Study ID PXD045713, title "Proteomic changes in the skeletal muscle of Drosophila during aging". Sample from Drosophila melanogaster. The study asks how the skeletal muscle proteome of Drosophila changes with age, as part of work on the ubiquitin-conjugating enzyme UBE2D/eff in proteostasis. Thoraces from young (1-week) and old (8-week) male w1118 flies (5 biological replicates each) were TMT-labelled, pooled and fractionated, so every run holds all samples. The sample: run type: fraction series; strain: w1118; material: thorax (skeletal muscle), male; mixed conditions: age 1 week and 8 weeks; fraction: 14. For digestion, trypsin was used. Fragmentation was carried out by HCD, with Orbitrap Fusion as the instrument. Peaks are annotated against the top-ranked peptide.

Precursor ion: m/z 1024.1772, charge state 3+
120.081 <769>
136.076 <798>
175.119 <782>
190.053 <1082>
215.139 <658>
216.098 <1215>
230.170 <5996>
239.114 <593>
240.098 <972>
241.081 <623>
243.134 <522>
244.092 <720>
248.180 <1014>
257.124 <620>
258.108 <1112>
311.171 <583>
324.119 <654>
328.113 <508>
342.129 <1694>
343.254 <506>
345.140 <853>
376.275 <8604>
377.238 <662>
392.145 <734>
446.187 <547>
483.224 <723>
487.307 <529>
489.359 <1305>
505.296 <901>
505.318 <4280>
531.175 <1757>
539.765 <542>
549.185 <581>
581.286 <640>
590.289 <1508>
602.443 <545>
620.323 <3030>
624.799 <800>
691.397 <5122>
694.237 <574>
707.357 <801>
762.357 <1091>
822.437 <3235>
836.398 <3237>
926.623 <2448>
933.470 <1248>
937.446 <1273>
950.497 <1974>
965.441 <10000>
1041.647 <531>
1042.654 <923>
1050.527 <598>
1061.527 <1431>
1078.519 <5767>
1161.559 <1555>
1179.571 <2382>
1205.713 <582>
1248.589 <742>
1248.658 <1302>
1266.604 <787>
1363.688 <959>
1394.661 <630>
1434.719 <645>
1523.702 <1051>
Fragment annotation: 965.441: b6; 376.275: y1; 230.170: cleaved tag; 1078.519: b7; 691.397: y3; 505.318: y2; 836.398: b5; 822.437: y4; 620.323: b3; 1179.571: b8; 950.497: y5; 1161.559: b8-H2O; 1061.527: y6-NH3; 1248.658: y8; 937.446: a6; 933.470: y5-NH3; 216.098: internal-SQ; 258.108: internal-QE; 1523.702: b11; 240.098: internal-QE-H2O; 1363.688: y9; 505.296: b2; 345.140: internal-SQE; 707.357: b4; 1266.604: b9; 120.081: immonium F; 1248.589: b9-H2O; 244.092: internal-QD; 377.238: b1; 215.139: internal-IT; 1434.719: y10; 1394.661: b10; 257.124: internal-QQ; 1050.527: a7; 446.187: internal-QMW; 487.307: y2-H2O; 243.134: internal-EI
Proposed sequence: (tmt)-FQDSEEITSQELADGIQQMWEK(tmt), probability 99%
PTMs: a TMT 6/10/11-plex tag on the N-terminus and a TMT 6/10/11-plex tag on K22
Formula: C128[13C]8H210N30[15N]2O46S
Calculated mass: 3069.5007 Da
Precursor error: +3.0 ppm
Intensity explained: 76%
Bond coverage: 19 of 21
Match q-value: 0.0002
Neutral mass: 3069.510 Da